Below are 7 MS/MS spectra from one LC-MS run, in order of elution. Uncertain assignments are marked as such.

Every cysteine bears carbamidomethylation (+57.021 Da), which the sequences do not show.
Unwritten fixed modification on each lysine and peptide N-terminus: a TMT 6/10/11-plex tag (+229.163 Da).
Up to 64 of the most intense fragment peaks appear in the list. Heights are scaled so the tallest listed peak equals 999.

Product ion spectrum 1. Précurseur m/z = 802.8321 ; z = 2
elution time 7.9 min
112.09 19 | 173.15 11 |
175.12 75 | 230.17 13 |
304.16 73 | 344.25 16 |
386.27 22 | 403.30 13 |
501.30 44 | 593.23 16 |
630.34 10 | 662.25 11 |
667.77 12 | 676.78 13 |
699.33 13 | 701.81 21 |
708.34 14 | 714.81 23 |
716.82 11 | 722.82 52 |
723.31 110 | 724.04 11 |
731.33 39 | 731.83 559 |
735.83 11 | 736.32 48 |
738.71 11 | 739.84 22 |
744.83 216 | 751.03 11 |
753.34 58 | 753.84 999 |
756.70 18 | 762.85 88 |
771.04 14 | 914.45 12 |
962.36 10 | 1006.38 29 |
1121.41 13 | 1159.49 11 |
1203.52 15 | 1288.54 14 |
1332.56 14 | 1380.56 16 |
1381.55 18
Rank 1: RDENTS[+79.9663]CEER (85%); alternatively RDENT[+79.9663]SCEER (10%)
Intensity explained: 48% | Backbone bonds with an ion: 6 of 9 | Protein match: Vitellogenin 3, phosvitinless isoform X1 (vtg3, A0AC58GPD5) | Position in protein: 1055-1064 | Measured neutral mass: 1603.650 Da | Stretches of unproven order: N4-S6, C7-E8
Peak labels, assuming the first:
112.09 19 (imm(R-NH3)) | 173.15 11 (?) |
175.12 75 (y1) | 230.17 13 (intact tag) |
304.16 73 (y2) | 344.25 16 (?) |
386.27 22 (b1) | 403.30 13 (?) |
501.30 44 (b2) | 593.23 16 (y4) |
630.34 10 (b3) | 662.25 11 (y5-H3PO4) |
667.77 12 (?) | 676.78 13 (?) |
699.33 13 (?) | 701.81 21 (?) |
708.34 14 (?) | 714.81 23 (?) |
716.82 11 (?) | 722.82 52 (?) |
723.31 110 (?) | 724.04 11 (?) |
731.33 39 (?) | 731.83 559 (?) |
735.83 11 (?) | 736.32 48 (?) |
738.71 11 (?) | 739.84 22 (?) |
744.83 216 (?) | 751.03 11 (?) |
753.34 58 (?) | 753.84 999 (p-H3PO4++) |
756.70 18 (?) | 762.85 88 (?) |
771.04 14 (?) | 914.45 12 (b6-H3PO4) |
962.36 10 (?) | 1006.38 29 (y8-H3PO4) |
1121.41 13 (y9-H3PO4) | 1159.49 11 (?) |
1203.52 15 (b8-H3PO4) | 1288.54 14 (?) |
1332.56 14 (b9-H3PO4) | 1380.56 16 (?) |
1381.55 18 (?)

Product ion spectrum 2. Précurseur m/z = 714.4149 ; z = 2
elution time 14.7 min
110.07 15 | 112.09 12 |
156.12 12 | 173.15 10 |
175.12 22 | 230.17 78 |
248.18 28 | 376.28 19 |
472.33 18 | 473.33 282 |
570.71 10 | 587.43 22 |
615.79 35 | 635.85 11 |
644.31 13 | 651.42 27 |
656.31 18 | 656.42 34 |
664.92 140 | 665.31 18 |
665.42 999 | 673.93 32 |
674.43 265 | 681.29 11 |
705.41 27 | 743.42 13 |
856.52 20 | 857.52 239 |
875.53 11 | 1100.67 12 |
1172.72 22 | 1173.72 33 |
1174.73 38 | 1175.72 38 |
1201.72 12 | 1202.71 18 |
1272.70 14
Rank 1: KSGGS[+79.9663]PK (85%); alternatively KS[+79.9663]GGSPK (10%)
Intensity explained: 64% | Backbone bonds with an ion: 3 of 6 | Protein match: Thyroid hormone receptor-associated protein 3b isoform X1 (thrap3b, A0AB32TCL0) | Position in protein: 857-863 | Measured neutral mass: 1426.815 Da | Stretches of unproven order: S2-S5
Peak labels, assuming the first:
110.07 15 (?) | 112.09 12 (?) |
156.12 12 (?) | 173.15 10 (?) |
175.12 22 (?) | 230.17 78 (intact tag) |
248.18 28 (?) | 376.28 19 (y1) |
472.33 18 (?) | 473.33 282 (y2) |
570.71 10 (?) | 587.43 22 (b1) |
615.79 35 (?) | 635.85 11 (?) |
644.31 13 (?) | 651.42 27 (?) |
656.31 18 (?) | 656.42 34 (?) |
664.92 140 (?) | 665.31 18 (?) |
665.42 999 (p-H3PO4++) | 673.93 32 (?) |
674.43 265 (?) | 681.29 11 (?) |
705.41 27 (p-H2O++) | 743.42 13 (y6-H3PO4) |
856.52 20 (?) | 857.52 239 (b5-H3PO4) |
875.53 11 (?) | 1100.67 12 (?) |
1172.72 22 (?) | 1173.72 33 (?) |
1174.73 38 (?) | 1175.72 38 (?) |
1201.72 12 (?) | 1202.71 18 (?) |
1272.70 14 (?)

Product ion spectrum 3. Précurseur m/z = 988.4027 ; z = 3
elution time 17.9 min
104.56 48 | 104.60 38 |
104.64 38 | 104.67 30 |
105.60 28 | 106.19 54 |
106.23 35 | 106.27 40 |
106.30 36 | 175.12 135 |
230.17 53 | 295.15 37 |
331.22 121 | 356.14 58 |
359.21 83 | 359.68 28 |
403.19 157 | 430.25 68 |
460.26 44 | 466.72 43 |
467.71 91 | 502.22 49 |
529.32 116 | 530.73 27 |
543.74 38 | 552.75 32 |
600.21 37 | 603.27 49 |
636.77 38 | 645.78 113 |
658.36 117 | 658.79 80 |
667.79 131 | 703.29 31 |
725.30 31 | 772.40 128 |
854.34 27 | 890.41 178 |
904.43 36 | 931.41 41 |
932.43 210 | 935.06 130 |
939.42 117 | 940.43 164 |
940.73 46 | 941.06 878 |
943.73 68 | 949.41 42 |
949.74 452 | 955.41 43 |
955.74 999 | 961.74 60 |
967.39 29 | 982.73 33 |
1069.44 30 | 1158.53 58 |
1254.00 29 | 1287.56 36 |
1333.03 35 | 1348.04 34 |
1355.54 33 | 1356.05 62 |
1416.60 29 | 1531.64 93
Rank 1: EAVENCPEEEDETTS[+79.9663]ESEEERR (90%); alternatively EAVENCPEEEDETT[+79.9663]SESEEERR (5%)
Intensity explained: 50% | Backbone bonds with an ion: 17 of 21 | Protein match: Rho guanine nucleotide exchange factor 28 isoform X1 (arhgef28a, A0A8M6YYE7) | Position in protein: 1309-1330 | Measured neutral mass: 2962.186 Da | Stretches of unproven order: P7-E8, E12-S15
Peak labels, assuming the first:
104.56 48 (?) | 104.60 38 (?) |
104.64 38 (?) | 104.67 30 (?) |
105.60 28 (?) | 106.19 54 (?) |
106.23 35 (?) | 106.27 40 (?) |
106.30 36 (?) | 175.12 135 (y1) |
230.17 53 (intact tag) | 295.15 37 (y4++) |
331.22 121 (y2) | 356.14 58 (PEE internal) |
359.21 83 (b1) | 359.68 28 (y5++) |
403.19 157 (y6++) | 430.25 68 (b2) |
460.26 44 (y3) | 466.72 43 (?) |
467.71 91 (y7++) | 502.22 49 (y8-H3PO4++) |
529.32 116 (b3) | 530.73 27 (?) |
543.74 38 (?) | 552.75 32 (y9-H3PO4++) |
600.21 37 (PEEED internal) | 603.27 49 (y10-H3PO4++) |
636.77 38 (?) | 645.78 113 (?) |
658.36 117 (b4) | 658.79 80 (?) |
667.79 131 (y11-H3PO4++) | 703.29 31 (?) |
725.30 31 (y12-H3PO4++) | 772.40 128 (b5) |
854.34 27 (y14-H3PO4++) | 890.41 178 (?) |
904.43 36 (a6) | 931.41 41 (?) |
932.43 210 (b6) | 935.06 130 (?) |
939.42 117 (?) | 940.43 164 (?) |
940.73 46 (?) | 941.06 878 (?) |
943.73 68 (?) | 949.41 42 (?) |
949.74 452 (?) | 955.41 43 (?) |
955.74 999 (p-H3PO4+++) | 961.74 60 (?) |
967.39 29 (y16-H3PO4++) | 982.73 33 (p-NH3+++) |
1069.44 30 (?) | 1158.53 58 (b8) |
1254.00 29 (y21-H3PO4++) | 1287.56 36 (b9) |
1333.03 35 (?) | 1348.04 34 (?) |
1355.54 33 (?) | 1356.05 62 (?) |
1416.60 29 (b10) | 1531.64 93 (b11)

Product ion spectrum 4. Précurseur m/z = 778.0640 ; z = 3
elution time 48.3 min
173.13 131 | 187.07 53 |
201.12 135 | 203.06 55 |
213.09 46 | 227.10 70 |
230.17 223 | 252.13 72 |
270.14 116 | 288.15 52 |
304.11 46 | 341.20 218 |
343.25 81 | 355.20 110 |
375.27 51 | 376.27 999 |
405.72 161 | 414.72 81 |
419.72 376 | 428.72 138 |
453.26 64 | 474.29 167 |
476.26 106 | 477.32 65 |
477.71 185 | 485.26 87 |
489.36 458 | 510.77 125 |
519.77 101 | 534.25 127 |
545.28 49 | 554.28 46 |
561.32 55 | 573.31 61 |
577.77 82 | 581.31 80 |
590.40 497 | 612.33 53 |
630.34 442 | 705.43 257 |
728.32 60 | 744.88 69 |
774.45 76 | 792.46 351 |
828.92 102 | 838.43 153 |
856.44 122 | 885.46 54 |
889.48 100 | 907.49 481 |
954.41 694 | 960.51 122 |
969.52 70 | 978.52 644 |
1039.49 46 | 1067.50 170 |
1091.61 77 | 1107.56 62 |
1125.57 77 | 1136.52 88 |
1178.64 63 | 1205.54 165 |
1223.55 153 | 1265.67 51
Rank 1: LMSS[+79.9663]PELSSIADSDTLK (98%)
Intensity explained: 70% | Backbone bonds with an ion: 15 of 16 | Protein match: Zinc finger protein 638 isoform X1 (znf638, A0AC58G3M4) | Position in protein: 686-702 | Measured neutral mass: 2331.170 Da | Stretches of unproven order: P5-E6
Peak labels:
173.13 131 (LS-CO internal) | 187.07 53 (AD internal) |
201.12 135 (LS internal) | 203.06 55 (DS internal) |
213.09 46 (?) | 227.10 70 (PE internal) |
230.17 223 (intact tag) | 252.13 72 (?) |
270.14 116 (LSS-H2O internal) | 288.15 52 (LSS internal) |
304.11 46 (SDT internal) | 341.20 218 (?) |
343.25 81 (b1) | 355.20 110 (?) |
375.27 51 (?) | 376.27 999 (y1) |
405.72 161 (?) | 414.72 81 (?) |
419.72 376 (?) | 428.72 138 (?) |
453.26 64 (?) | 474.29 167 (b2) |
476.26 106 (?) | 477.32 65 (?) |
477.71 185 (?) | 485.26 87 (?) |
489.36 458 (y2) | 510.77 125 (?) |
519.77 101 (?) | 534.25 127 (?) |
545.28 49 (?) | 554.28 46 (?) |
561.32 55 (b3) | 573.31 61 (?) |
577.77 82 (?) | 581.31 80 (y9-NH3++) |
590.40 497 (y3) | 612.33 53 (?) |
630.34 442 (b4-H3PO4) | 705.43 257 (y4) |
728.32 60 (b4) | 744.88 69 (?) |
774.45 76 (y5-H2O) | 792.46 351 (y5) |
828.92 102 (?) | 838.43 153 (?) |
856.44 122 (b6-H3PO4) | 885.46 54 (?) |
889.48 100 (y6-H2O) | 907.49 481 (y6) |
954.41 694 (b6) | 960.51 122 (y7-H2O) |
969.52 70 (b7-H3PO4) | 978.52 644 (y7) |
1039.49 46 (?) | 1067.50 170 (b7) |
1091.61 77 (y8) | 1107.56 62 (?) |
1125.57 77 (?) | 1136.52 88 (b8-H2O) |
1178.64 63 (y9) | 1205.54 165 (?) |
1223.55 153 (b9-H2O) | 1265.67 51 (y10)

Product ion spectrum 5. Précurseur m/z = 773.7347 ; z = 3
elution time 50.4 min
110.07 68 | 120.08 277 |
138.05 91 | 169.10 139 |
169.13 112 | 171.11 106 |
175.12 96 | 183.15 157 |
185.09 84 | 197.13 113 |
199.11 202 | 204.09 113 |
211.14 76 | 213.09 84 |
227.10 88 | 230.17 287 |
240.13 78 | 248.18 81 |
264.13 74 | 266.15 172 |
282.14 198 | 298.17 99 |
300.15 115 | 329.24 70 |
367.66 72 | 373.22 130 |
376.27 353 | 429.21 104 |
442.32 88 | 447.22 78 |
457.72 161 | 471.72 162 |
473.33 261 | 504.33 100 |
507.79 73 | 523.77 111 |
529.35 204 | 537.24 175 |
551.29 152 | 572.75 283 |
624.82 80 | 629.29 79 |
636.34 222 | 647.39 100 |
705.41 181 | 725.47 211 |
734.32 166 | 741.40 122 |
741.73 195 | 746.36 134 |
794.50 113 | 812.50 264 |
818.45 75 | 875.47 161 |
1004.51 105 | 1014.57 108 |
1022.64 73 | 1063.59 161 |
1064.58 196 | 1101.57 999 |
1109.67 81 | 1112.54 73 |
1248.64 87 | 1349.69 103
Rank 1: VISPVSPISPVS[+79.9663]LPPS[+79.9663]PTR (95%)
Intensity explained: 22% | Backbone bonds with an ion: 10 of 18 | Protein match: Cordon-bleu protein-like 1b (cobll1b, A0A8M6Z2T6) | Position in protein: 244-262 | Measured neutral mass: 2318.182 Da | Stretches of unproven order: P4-V5, P7-I8, P10-L13, P14-S16, P17-T18
Peak labels:
110.07 68 (?) | 120.08 277 (?) |
138.05 91 (?) | 169.10 139 (?) |
169.13 112 (?) | 171.11 106 (?) |
175.12 96 (y1) | 183.15 157 (?) |
185.09 84 (?) | 197.13 113 (?) |
199.11 202 (?) | 204.09 113 (?) |
211.14 76 (?) | 213.09 84 (?) |
227.10 88 (?) | 230.17 287 (intact tag) |
240.13 78 (?) | 248.18 81 (?) |
264.13 74 (?) | 266.15 172 (?) |
282.14 198 (?) | 298.17 99 (?) |
300.15 115 (?) | 329.24 70 (b1) |
367.66 72 (y6++) | 373.22 130 (y3) |
376.27 353 (?) | 429.21 104 (?) |
442.32 88 (b2) | 447.22 78 (?) |
457.72 161 (?) | 471.72 162 (?) |
473.33 261 (?) | 504.33 100 (?) |
507.79 73 (?) | 523.77 111 (?) |
529.35 204 (b3) | 537.24 175 (?) |
551.29 152 (?) | 572.75 283 (?) |
624.82 80 (?) | 629.29 79 (?) |
636.34 222 (y6-H3PO4) | 647.39 100 (?) |
705.41 181 (?) | 725.47 211 (b5) |
734.32 166 (y6) | 741.40 122 (?) |
741.73 195 (?) | 746.36 134 (?) |
794.50 113 (b6-H2O) | 812.50 264 (b6) |
818.45 75 (?) | 875.47 161 (?) |
1004.51 105 (?) | 1014.57 108 (?) |
1022.64 73 (b8) | 1063.59 161 (?) |
1064.58 196 (?) | 1101.57 999 (?) |
1109.67 81 (b9) | 1112.54 73 (y10-H3PO4) |
1248.64 87 (?) | 1349.69 103 (?)

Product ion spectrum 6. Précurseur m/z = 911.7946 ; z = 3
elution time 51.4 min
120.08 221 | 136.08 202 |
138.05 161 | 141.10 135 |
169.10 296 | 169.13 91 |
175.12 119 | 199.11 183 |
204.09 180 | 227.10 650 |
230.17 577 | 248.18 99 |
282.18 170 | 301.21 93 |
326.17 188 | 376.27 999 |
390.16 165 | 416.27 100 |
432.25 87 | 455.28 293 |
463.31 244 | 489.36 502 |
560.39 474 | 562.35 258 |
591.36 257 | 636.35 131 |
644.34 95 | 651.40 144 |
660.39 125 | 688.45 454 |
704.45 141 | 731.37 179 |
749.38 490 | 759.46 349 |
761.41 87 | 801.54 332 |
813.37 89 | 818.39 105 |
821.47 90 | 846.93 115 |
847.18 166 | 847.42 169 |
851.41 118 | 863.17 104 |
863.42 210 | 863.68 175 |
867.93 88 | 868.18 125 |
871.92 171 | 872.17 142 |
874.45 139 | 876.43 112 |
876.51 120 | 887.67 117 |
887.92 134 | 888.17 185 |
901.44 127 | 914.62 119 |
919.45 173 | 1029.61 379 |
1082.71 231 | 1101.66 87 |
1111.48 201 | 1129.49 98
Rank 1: VGS[+79.9663]PVST[+79.9663]PTSM[+15.9949]DSPALLQALK (55%); alternatively VGS[+79.9663]PVS[+79.9663]TPTSM[+15.9949]DSPALLQALK (30%); alternatively VGS[+79.9663]PVSTPTSM[+15.9949]DS[+79.9663]PALLQALK (10%)
Protein match: Basic-helix-loop-helix protein (bhlhe40, Q0D311) | Position in protein: 372-392 | Measured neutral mass: 2732.362 Da
Peak labels, assuming the first:
120.08 221 (?) | 136.08 202 (?) |
138.05 161 (?) | 141.10 135 (?) |
169.10 296 (?) | 169.13 91 (?) |
175.12 119 (?) | 199.11 183 (?) |
204.09 180 (?) | 227.10 650 (?) |
230.17 577 (intact tag) | 248.18 99 (?) |
282.18 170 (PAL internal) | 301.21 93 (?) |
326.17 188 (?) | 376.27 999 (y1) |
390.16 165 (?) | 416.27 100 (?) |
432.25 87 (?) | 455.28 293 (b3-H3PO4) |
463.31 244 (?) | 489.36 502 (y2) |
560.39 474 (y3) | 562.35 258 (?) |
591.36 257 (?) | 636.35 131 (?) |
644.34 95 (?) | 651.40 144 (b5-H3PO4) |
660.39 125 (?) | 688.45 454 (y4) |
704.45 141 (?) | 731.37 179 (b5-H2O) |
749.38 490 (b5) | 759.46 349 (?) |
761.41 87 (?) | 801.54 332 (y5) |
813.37 89 (?) | 818.39 105 (b6-H2O) |
821.47 90 (?) | 846.93 115 (?) |
847.18 166 (?) | 847.42 169 (?) |
851.41 118 (?) | 863.17 104 (?) |
863.42 210 (?) | 863.68 175 (?) |
867.93 88 (?) | 868.18 125 (?) |
871.92 171 (?) | 872.17 142 (?) |
874.45 139 (?) | 876.43 112 (?) |
876.51 120 (?) | 887.67 117 (?) |
887.92 134 (?) | 888.17 185 (?) |
901.44 127 (?) | 914.62 119 (y6) |
919.45 173 (b7-H3PO4) | 1029.61 379 (?) |
1082.71 231 (y8) | 1101.66 87 (?) |
1111.48 201 (?) | 1129.49 98 (?)

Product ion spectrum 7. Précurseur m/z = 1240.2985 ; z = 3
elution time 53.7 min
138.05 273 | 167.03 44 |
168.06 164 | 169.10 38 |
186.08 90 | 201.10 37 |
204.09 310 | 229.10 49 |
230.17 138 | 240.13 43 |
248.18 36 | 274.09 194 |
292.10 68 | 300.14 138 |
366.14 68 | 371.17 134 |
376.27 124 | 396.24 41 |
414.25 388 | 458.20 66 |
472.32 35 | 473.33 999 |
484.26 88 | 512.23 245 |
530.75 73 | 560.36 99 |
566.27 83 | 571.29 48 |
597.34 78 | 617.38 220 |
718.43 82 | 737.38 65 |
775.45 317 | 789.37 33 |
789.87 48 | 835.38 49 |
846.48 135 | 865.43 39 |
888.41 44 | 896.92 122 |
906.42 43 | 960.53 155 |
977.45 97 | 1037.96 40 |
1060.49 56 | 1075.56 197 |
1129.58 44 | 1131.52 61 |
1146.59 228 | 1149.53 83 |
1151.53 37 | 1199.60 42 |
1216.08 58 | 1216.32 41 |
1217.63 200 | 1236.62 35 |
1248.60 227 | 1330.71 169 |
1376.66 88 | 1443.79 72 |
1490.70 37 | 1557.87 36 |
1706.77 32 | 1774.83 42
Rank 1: TT[+79.9663]PPEAATAVQNSQSPMAALILAADNAGTGSPK (80%); alternatively T[+79.9663]TPPEAATAVQNSQSPMAALILAADNAGTGSPK (20%)
Protein match: Interferon regulatory factor 2-binding protein 2-B (irf2bp2b, Q7T2G1) | Position in protein: 319-351 | Measured neutral mass: 3717.874 Da
Peak labels, assuming the first:
138.05 273 (?) | 167.03 44 (?) |
168.06 164 (?) | 169.10 38 (?) |
186.08 90 (?) | 201.10 37 (PM-CO internal) |
204.09 310 (?) | 229.10 49 (PM internal) |
230.17 138 (intact tag) | 240.13 43 (?) |
248.18 36 (?) | 274.09 194 (?) |
292.10 68 (?) | 300.14 138 (PMA internal) |
366.14 68 (?) | 371.17 134 (PMAA internal) |
376.27 124 (y1) | 396.24 41 (?) |
414.25 388 (b2-H3PO4) | 458.20 66 (?) |
472.32 35 (?) | 473.33 999 (y2) |
484.26 88 (PMAAL internal) | 512.23 245 (b2) |
530.75 73 (?) | 560.36 99 (y3) |
566.27 83 (?) | 571.29 48 (?) |
597.34 78 (PMAALI internal) | 617.38 220 (y4) |
718.43 82 (y5) | 737.38 65 (?) |
775.45 317 (y6) | 789.37 33 (?) |
789.87 48 (?) | 835.38 49 (b5) |
846.48 135 (y7) | 865.43 39 (?) |
888.41 44 (b6-H2O) | 896.92 122 (?) |
906.42 43 (b6) | 960.53 155 (y8) |
977.45 97 (b7) | 1037.96 40 (?) |
1060.49 56 (b8-H2O) | 1075.56 197 (y9) |
1129.58 44 (?) | 1131.52 61 (b9-H2O) |
1146.59 228 (y10) | 1149.53 83 (b9) |
1151.53 37 (?) | 1199.60 42 (?) |
1216.08 58 (?) | 1216.32 41 (?) |
1217.63 200 (y11) | 1236.62 35 (?) |
1248.60 227 (b10) | 1330.71 169 (y12) |
1376.66 88 (b11) | 1443.79 72 (y13) |
1490.70 37 (b12) | 1557.87 36 (?) |
1706.77 32 (?) | 1774.83 42 (b15-H2O)

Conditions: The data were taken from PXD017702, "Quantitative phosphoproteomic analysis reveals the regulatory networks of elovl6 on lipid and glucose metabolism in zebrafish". Sample origin: Danio rerio. Liver lysis in 8 M urea, trypsin digestion, TMT labelling and pooling, high-pH reverse-phase fractionation into 6 fractions, IMAC phosphopeptide enrichment; nanoLC (EASY-nLC 1000) Q Exactive Plus DDA, HCD. The sample: material: liver; extract: IMAC phosphopeptide enrichment; tmt mix: wild type and elovl6 knockout livers. Peptides were generated by digestion with trypsin. Recorded with HCD fragmentation (instrument: Q Exactive Plus).